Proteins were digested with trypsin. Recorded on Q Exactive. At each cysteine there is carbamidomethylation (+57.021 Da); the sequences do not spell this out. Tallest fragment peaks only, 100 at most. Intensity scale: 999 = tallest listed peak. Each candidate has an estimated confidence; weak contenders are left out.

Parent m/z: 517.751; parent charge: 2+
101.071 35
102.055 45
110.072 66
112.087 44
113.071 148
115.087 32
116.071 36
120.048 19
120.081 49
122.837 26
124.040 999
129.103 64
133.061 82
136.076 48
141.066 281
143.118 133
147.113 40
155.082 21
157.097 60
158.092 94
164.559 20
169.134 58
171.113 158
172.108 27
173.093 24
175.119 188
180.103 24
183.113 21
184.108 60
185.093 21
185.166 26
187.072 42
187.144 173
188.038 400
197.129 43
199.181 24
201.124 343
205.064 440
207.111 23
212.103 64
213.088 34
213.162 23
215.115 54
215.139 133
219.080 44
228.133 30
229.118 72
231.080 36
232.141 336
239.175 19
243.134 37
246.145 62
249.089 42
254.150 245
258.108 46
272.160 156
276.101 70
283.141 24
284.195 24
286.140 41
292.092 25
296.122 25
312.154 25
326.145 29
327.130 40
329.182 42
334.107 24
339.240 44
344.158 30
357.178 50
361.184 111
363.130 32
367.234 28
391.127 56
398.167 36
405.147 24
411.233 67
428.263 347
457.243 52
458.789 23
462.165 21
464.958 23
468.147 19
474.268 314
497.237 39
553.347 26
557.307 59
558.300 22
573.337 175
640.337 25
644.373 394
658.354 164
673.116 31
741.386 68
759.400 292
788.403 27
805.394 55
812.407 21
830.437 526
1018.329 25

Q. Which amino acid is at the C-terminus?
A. Arginine, written R.

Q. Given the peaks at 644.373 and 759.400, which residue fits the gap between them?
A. Measured gap 115.027 versus residue mass 115.027: a match to aspartate (D).

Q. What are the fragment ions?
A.
y1 +R	175.119
y2 +G	232.141
y3 +E	361.184
y4 +L	474.268
y5 +V	573.337
y6 +A	644.373
y7 +D	759.400
y8 +A	830.437
b2 +GM[Oxidation]	205.064
b3 +A	276.101
b4 +D	391.127
b5 +A	462.165
y1-NH3	158.092
y2-NH3	215.115
y3-NH3	344.158
y4-NH3	457.243
y7-H2O	741.386
b2-CH4SO	141.066
b3-CH4SO	212.103
b4-CH4SO	327.130
b5-CH4SO	398.167
b6-CH4SO	497.237
ADA internal	258.108
AVL internal	284.195
DAV internal	286.140
M[Oxidation]AD internal	334.107
ADAV internal	357.178
M[Oxidation]ADA internal	405.147
immonium E	102.055
immonium R-NH3	112.087

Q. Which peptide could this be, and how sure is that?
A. GM[Oxidation]ADAVLEGR (confident)

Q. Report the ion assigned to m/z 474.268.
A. At m/z 474.268: y4, corresponding to the last 4 residues (LEGR), charge 1+.

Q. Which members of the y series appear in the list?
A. y1, y2, y3, y4, y5, y6, y7 and y8.

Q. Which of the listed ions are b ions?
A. b2, b3, b4 and b5.

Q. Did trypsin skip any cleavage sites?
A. None.